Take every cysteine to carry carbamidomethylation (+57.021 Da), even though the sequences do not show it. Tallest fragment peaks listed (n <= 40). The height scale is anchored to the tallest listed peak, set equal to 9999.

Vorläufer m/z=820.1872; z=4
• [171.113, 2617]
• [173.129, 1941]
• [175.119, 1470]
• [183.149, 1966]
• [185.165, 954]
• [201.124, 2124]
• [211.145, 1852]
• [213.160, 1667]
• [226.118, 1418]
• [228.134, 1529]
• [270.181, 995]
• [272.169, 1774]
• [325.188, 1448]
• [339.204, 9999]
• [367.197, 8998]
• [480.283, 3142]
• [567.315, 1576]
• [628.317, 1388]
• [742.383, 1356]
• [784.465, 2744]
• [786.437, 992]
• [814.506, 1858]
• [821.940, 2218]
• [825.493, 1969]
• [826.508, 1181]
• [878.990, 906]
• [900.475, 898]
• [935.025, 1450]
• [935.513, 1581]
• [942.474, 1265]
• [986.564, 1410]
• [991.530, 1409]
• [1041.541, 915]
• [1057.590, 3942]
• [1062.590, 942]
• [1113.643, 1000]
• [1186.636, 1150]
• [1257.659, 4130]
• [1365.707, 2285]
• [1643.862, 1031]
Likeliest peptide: (-17.03)-QAAIISAEGDSQAALLIANSLAEAGDGLVELRK - 90%
Chemical formula: C141H237N39O50
Calculated mass: 3276.7201 Da
Mass error: -0.1 ppm
Intensity explained: 53%
Cleavages seen: 12 of 32
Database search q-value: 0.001
Source protein: Prohibitin 1 isoform X1 (phb, A0AC58IDC6)
Residues: 207-239
Order not shown by the fragments: Q1-I4, A7-Q12, A13-L15, N19-L21, G25-D26, G27-K33
Peak labels:
• [171.113, 2617] ?
• [173.129, 1941] ?
• [175.119, 1470] ?
• [183.149, 1966] ?
• [185.165, 954] ?
• [201.124, 2124] ?
• [211.145, 1852] ?
• [213.160, 1667] ?
• [226.118, 1418] a3
• [228.134, 1529] ?
• [270.181, 995] int(GLV)
• [272.169, 1774] ?
• [325.188, 1448] ?
• [339.204, 9999] a4
• [367.197, 8998] b4
• [480.283, 3142] b5
• [567.315, 1576] b6
• [628.317, 1388] ?
• [742.383, 1356] ?
• [784.465, 2744] ?
• [786.437, 992] y15 2+
• [814.506, 1858] y7
• [821.940, 2218] y16 2+
• [825.493, 1969] ?
• [826.508, 1181] ?
• [878.990, 906] ?
• [900.475, 898] ?
• [935.025, 1450] y18 2+
• [935.513, 1581] ?
• [942.474, 1265] ?
• [986.564, 1410] y9
• [991.530, 1409] ?
• [1041.541, 915] ?
• [1057.590, 3942] y10
• [1062.590, 942] y21 2+
• [1113.643, 1000] ?
• [1186.636, 1150] y11
• [1257.659, 4130] y12
• [1365.707, 2285] ?
• [1643.862, 1031] ?

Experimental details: The sample was obtained from Danio rerio. Sample conditions: material: regenerating mandible tissue. Digestion enzyme: trypsin. Data were collected on Q Exactive HF. Where isotope peaks gave a fragment's charge, it was converted to its singly charged m/z.